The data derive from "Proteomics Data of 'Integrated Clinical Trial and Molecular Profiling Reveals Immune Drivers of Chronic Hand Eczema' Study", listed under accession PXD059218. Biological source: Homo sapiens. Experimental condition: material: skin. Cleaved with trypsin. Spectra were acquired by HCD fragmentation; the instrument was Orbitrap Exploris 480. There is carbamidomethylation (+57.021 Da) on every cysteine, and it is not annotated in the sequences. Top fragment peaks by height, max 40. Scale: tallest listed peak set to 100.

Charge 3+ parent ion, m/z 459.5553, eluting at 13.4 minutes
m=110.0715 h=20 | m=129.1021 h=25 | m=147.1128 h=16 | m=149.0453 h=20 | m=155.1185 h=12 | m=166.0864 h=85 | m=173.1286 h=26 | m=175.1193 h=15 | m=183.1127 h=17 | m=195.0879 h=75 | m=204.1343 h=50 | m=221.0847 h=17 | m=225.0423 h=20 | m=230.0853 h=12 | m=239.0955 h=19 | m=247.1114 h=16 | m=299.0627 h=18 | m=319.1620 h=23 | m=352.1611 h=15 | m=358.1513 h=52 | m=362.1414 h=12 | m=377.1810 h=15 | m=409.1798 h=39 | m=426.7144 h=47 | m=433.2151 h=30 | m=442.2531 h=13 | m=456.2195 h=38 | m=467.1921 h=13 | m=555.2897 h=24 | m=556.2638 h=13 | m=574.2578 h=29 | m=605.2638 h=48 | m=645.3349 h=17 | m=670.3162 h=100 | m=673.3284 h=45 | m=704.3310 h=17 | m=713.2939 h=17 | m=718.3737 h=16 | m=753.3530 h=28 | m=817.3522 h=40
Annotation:
- 175.1193: y1 +R
- 433.2151: y4 +SGN
- 605.2638: y6 +GD
- 704.3310: y7 +V
- 574.2578: b5
- 673.3284: b6 +V
- 645.3349: a6
Putative IDs:
1. RQDSSVVGDSGNR	good
Elemental formula: C52H89N21O23 | Mass error: +0.0 ppm | Neutral mass: 1375.644 Da | Residues the ladder does not order: R1-S5, G8-D9, S10-N12
Further peaks fit a co-eluting peptide: VM(ox)DVHDGK, charge 2, m/z 458.71; its peaks: y1 147.1128, y2 204.1343, b2 247.1114, y3 319.1620, y4 456.2195, y5 555.2897, y6 670.3162, b6 713.2939, y7 817.3522